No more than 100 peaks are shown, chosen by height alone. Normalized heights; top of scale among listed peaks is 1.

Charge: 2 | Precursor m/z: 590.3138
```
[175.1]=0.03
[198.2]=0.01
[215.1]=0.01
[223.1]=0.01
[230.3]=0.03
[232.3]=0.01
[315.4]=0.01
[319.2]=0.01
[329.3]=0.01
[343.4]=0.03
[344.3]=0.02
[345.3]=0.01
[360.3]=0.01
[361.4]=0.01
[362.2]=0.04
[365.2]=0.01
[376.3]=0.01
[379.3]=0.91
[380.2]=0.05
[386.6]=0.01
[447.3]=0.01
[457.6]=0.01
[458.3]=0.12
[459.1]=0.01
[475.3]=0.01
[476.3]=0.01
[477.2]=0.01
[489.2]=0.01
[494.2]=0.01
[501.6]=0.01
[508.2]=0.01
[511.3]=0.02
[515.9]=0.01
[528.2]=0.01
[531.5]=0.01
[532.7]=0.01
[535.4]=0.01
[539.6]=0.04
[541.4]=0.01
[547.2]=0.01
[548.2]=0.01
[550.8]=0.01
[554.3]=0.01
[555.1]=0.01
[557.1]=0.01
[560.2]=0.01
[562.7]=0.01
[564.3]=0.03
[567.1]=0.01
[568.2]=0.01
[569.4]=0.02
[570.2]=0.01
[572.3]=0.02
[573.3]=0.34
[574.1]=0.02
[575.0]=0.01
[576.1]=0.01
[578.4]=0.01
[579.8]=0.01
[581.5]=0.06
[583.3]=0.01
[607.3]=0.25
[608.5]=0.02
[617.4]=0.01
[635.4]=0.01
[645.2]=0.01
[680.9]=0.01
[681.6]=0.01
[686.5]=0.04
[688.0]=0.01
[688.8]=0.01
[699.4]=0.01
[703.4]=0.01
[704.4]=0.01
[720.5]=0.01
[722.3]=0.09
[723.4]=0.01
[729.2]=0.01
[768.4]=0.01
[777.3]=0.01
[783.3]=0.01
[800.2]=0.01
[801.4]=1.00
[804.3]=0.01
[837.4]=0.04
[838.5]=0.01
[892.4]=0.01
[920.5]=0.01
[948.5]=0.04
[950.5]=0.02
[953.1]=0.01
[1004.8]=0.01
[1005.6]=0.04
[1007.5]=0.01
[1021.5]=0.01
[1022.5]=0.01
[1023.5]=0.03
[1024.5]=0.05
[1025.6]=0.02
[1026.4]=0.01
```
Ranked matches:
1. [TMT6plex]-LDDIDFGR - 99%
PTMs: a TMT 6/10/11-plex tag on the N-terminus
Elemental formula: C49[13C]4H83N12[15N]O17
Calculated monoisotopic mass: 1178.6134 Da
Precursor error: -0.3 ppm
Explained intensity: 81%
Bonds covered: 7 of 7
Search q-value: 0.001
Protein's organism: Paratrimastix pyriformis
Measured neutral mass: 1178.613 Da
Matched peaks:
801.4 → b5
379.3 → y3
573.3 → b3
607.3 → y5
458.3 → b2
722.3 → y6
581.5 → prec-H2O(2+)
380.2 → y3 iso1
948.5 → b6
362.2 → y3-NH3
837.4 → y7
1005.6 → b7
686.5 → b4
343.4 → b1
175.1 → y1
574.1 → b3 iso1
608.5 → y5 iso1
459.1 → b2 iso1
723.4 → y6 iso1
838.5 → y7 iso1

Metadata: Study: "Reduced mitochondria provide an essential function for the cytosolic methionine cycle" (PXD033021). Material from Paratrimastix pyriformis was analysed. Conditions of this sample: material: cells; tmt channels: differential centrifugation subcellular fractions (LOPIT). Enzymatic digestion was performed using trypsin. Acquired on Orbitrap Fusion with CID. The fragment scans are low resolution (about ±0.5 m/z).